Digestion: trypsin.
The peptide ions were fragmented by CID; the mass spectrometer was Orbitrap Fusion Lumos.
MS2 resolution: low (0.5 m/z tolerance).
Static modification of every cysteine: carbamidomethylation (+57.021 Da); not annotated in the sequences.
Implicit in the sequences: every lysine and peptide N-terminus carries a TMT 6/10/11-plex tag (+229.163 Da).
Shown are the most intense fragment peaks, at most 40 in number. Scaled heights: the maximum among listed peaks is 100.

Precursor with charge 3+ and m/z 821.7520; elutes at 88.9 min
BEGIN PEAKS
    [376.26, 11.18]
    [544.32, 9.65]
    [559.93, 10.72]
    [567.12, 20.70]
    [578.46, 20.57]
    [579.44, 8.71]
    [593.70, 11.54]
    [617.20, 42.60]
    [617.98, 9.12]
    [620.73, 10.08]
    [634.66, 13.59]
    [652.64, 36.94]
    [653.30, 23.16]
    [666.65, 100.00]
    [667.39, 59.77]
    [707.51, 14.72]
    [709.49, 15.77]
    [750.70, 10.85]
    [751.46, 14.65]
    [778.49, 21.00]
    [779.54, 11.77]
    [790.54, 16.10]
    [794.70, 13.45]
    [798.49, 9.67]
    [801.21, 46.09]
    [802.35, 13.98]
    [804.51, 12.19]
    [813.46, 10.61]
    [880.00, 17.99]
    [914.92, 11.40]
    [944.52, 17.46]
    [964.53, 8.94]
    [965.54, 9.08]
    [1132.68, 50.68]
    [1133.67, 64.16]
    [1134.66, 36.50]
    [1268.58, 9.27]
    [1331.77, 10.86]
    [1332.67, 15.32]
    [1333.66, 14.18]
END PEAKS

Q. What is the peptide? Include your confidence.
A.
  EEFQHAM[+15.9949]GGVPAWAETTK, 0.99

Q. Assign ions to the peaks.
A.
376.26: y1 +K
578.46: y3 +TT
707.51: y4 +E
778.49: y5 +A
964.53: y6 +W
1132.68: y8 +PA
567.12: y8++
914.92: y15++
559.93: b7++
1331.77: b10 +GGV
666.65: b10++
750.70: b12++ +PA
579.44: y3 iso1
779.54: y5 iso1

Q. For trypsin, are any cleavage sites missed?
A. Missed sites: 0.